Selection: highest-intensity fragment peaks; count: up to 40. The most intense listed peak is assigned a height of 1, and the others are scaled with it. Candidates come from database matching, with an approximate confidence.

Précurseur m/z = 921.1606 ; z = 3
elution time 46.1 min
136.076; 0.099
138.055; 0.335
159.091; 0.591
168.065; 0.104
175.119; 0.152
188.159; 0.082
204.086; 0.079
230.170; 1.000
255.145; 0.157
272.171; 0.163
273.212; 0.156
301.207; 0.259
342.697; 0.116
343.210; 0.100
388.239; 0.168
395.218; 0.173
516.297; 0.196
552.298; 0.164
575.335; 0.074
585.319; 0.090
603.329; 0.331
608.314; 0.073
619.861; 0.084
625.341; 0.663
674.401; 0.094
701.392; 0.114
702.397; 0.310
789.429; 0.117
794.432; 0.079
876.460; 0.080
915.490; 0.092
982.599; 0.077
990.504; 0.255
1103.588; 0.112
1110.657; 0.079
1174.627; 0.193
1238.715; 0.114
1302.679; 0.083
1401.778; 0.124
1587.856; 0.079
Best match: (tmt)-ASQSVSSNLAWYQQK(tmt)PGQAPR
Assignment confidence: 0.99
Precursor error: -4.1 ppm
Cleavages seen: 18 of 20
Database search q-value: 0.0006
Matched peaks:
230.170 whole tag
625.341 y6
159.091 imm W
603.329 b4
702.397 b5
301.207 b1
990.504 b8
516.297 b3
1174.627 b10
388.239 b2
272.171 y2
255.145 y2-17
273.212 a1
175.119 y1
1401.778 y10
789.429 b6
701.392 y10^2
1238.715 y9
1103.588 b9
343.210 y3
136.076 imm Y
674.401 a5
915.490 parent-17^3
585.319 b4-18
619.861 y9^2
876.460 b7
794.432 y11^2
1587.856 y11
1110.657 y8
982.599 y7
575.335 a4
608.314 y6-17

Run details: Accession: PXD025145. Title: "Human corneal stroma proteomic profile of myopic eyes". Source organism: Homo sapiens. Sample conditions: run type: fraction series; material: corneal stroma tissue (surgical lenticule); clinical group: myopia; tmt channels: low myopia (3 pools) and high myopia (3 pools); fraction: fraction 14. Peptides were generated by digestion with trypsin. Run on Q Exactive, fragmented with HCD.